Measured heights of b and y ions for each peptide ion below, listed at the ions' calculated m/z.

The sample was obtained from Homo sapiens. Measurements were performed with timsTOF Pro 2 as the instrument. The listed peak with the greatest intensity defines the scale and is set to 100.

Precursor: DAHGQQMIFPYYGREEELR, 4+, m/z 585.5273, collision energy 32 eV
[255.109,28] "b5^2+" | [288.203,35] "y2" | [319.138,7] "b6^2+" | [324.130,15] "b3" | [381.152,25] "b4" |
[444.730,24] "y7^2+" | [509.210,19] "b5" | [514.735,36] "b9^2+" | [526.262,49] "y8^2+" | [546.288,17] "y4" |
[607.794,49] "y9^2+" | [637.269,57] "b6" | [656.320,95] "y10^2+" | [675.331,10] "y5" | [726.324,19] "b12^2+" |
[729.854,100] "y11^2+" | [768.309,80] "b7" | [786.396,22] "y12^2+" | [851.917,24] "y13^2+" | [881.393,49] "b8" |
[888.453,8] "y7" | [1008.486,37] "y16^2+" | [1026.449,19] "b17^2+" | [1028.462,3] "b9"

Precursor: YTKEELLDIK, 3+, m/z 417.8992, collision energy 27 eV
[260.197,68] "y2" | [375.224,58] "y3" | [488.308,90] "y4" | [544.814,100] "y9^2+" | [601.392,51] "y5" |
[651.298,85] "b5" | [730.435,69] "y6" | [764.383,54] "b6" | [859.477,34] "y7"

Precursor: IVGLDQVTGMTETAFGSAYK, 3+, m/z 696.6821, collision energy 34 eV
[468.245,86] "y4" | [537.759,100] "y10^2+" | [626.351,35] "b6" | [672.335,52] "y6" | [725.419,96] "b7" |
[844.420,37] "y8" | [1074.510,74] "y10"

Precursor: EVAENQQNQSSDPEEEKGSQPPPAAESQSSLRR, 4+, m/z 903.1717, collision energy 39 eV
[429.198,44] "b4" | [543.241,38] "b5" | [649.844,74] "y12^2+" | [671.299,59] "b6" | [698.371,21] "y13^2+" |
[799.358,43] "b7" | [833.459,28] "y7" | [834.427,100] "y16^2+" | [913.401,52] "b8" | [1041.460,35] "b9" |
[1092.038,53] "y20^2+" | [1107.973,19] "b20^2+" | [1128.492,79] "b10" | [1140.564,59] "y21^2+" | [1241.594,59] "y23^2+"

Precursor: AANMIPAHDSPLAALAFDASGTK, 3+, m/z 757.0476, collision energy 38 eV
[257.124,67] "b3" | [388.165,57] "b4" | [392.214,53] "y4" | [398.695,76] "y8^2+" | [455.237,65] "y9^2+" |
[461.216,25] "b9^2+" | [463.251,49] "y5" | [501.249,52] "b5" | [553.258,23] "b11^2+" | [578.278,60] "y6" |
[609.800,56] "b12^2+" | [631.343,88] "y13^2+" | [645.319,44] "b13^2+" | [669.339,34] "b7" | [680.838,21] "b14^2+" |
[725.346,42] "y7" | [796.384,100] "y8" | [884.947,54] "y18^2+" | [909.468,19] "y9" | [941.489,39] "y19^2+" |
[980.505,42] "y10" | [1007.009,43] "y20^2+" | [1008.457,45] "b10" | [1011.491,58] "b21^2+" | [1051.542,32] "y11" |
[1064.031,42] "y21^2+" | [1164.626,67] "y12" | [1360.668,31] "b14"